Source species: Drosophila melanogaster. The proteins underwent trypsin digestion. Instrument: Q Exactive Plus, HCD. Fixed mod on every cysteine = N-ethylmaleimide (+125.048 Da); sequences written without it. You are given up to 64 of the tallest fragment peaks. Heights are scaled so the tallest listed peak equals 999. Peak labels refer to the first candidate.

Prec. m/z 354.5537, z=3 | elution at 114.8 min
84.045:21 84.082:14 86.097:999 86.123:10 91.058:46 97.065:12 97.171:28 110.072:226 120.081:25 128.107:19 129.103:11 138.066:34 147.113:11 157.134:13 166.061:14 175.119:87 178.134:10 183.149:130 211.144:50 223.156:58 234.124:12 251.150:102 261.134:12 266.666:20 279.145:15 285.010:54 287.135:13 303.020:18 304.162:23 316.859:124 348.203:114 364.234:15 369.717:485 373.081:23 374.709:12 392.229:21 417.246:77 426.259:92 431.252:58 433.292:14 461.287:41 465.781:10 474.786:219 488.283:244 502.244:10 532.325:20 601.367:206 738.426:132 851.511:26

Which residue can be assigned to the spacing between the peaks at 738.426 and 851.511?
A residue mass of 113.084, that of leucine or isoleucine (L/I), matches the observed gap of 113.085.

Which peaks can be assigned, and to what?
[(175.119, "y1 +R"), (304.162, "y2 +E"), (417.246, "y3 +I"), (488.283, "y4 +A"), (601.367, "y5 +I"), (738.426, "y6 +H"), (369.717, "y6^2"), (851.511, "y7 +L"), (426.259, "y7^2"), (474.786, "y8^2 +P"), (316.859, "y8^3"), (211.144, "b2 +LP"), (461.287, "b4 +LH"), (287.135, "y2-NH3"), (465.781, "y8-H2O^2"), (183.149, "a2"), (433.292, "a4"), (223.156, "internal-LH-CO"), (251.150, "internal-LH"), (348.203, "internal-PLH"), (364.234, "internal-LHI"), (532.325, "internal-PLHIA"), (84.045, "immonium E-H2O"), (86.097, "immonium L/I"), (110.072, "immonium H")]

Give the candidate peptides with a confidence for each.
LPLHIAIER - secure, 99%